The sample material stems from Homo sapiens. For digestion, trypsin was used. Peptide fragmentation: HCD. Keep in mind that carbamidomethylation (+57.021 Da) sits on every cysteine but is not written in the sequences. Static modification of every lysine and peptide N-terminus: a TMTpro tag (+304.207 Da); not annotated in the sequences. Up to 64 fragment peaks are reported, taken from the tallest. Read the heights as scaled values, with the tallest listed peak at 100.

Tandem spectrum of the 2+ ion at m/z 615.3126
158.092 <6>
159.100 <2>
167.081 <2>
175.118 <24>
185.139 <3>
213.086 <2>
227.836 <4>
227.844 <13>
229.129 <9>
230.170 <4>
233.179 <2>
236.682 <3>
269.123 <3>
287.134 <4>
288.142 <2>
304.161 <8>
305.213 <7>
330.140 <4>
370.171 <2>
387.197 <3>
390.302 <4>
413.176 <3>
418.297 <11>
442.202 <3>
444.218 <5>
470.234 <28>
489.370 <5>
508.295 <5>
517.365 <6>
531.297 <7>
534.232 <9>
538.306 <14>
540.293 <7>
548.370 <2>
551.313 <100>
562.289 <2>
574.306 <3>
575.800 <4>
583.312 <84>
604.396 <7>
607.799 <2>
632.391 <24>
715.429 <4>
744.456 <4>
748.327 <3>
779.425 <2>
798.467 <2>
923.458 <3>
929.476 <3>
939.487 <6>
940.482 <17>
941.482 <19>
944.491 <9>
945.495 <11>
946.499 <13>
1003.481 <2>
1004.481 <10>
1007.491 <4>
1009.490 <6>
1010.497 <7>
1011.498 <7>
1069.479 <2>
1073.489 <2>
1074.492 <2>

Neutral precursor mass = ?
In daltons, 1228.611, from (m/z − 1.00728) × 2.

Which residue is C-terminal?
Arginine (R)

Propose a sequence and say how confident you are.
LVDM(+15.99)M(+15.99)ER (99%)

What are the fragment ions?
m/z 158.092: y1-NH3
m/z 175.118: y1
m/z 287.134: y2-NH3
m/z 304.161: y2
m/z 305.213: whole tag
m/z 387.197: y3-CH4SO
m/z 390.302: a1
m/z 418.297: b1
m/z 489.370: a2
m/z 517.365: b2
m/z 534.232: y4-CH4SO
m/z 583.312: precursor-CH4SO++
m/z 604.396: a3
m/z 632.391: b3
m/z 715.429: b4-CH4SO
m/z 748.327: y6-CH4SO
m/z 779.425: b4

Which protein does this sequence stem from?
ATP-dependent RNA helicase DDX3X (DDX3X, O00571), residues 327 to 333; it is shared, with other genes numbering 1.